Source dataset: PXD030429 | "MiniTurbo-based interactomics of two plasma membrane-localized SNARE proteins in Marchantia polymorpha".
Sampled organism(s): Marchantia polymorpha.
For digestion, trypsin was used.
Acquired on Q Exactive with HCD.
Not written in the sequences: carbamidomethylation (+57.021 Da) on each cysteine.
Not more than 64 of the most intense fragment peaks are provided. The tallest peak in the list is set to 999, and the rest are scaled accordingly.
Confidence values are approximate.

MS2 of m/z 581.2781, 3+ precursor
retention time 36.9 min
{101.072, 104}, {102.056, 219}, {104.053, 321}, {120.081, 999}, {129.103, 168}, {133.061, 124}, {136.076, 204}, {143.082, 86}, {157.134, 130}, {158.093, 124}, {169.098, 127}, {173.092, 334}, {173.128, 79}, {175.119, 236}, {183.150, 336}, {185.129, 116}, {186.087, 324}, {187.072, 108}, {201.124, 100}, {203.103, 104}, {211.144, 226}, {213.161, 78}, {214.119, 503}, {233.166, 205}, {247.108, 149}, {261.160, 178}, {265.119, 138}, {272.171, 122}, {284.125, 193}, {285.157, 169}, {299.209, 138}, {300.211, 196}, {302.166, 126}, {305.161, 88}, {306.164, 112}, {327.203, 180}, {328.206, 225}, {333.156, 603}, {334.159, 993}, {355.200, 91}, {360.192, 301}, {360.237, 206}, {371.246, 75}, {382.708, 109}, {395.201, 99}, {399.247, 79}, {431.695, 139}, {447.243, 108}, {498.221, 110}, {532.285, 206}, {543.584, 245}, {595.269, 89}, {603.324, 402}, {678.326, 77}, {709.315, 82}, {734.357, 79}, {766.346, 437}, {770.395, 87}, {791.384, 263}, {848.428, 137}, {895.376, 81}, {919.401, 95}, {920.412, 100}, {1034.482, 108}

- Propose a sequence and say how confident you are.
  IPPADVDNEGMAGDGKR, probability 0.99

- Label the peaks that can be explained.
  - 175.12: y1
- 360.24: y3
- 532.29: y5
- 603.32: y6
- 302.17: y6++
- 734.36: y7
- 791.38: y8
- 1034.48: y10
- 766.35: y15++
- 543.58: y16+++
- 211.14: b2
- 158.09: y1-NH3
- 709.32: y14-NH3++
- 183.15: a2
- 284.13: int PAD
- 498.22: int PADVD
- 595.27: int PPADVD
- 102.06: immonium E
- 104.05: immonium M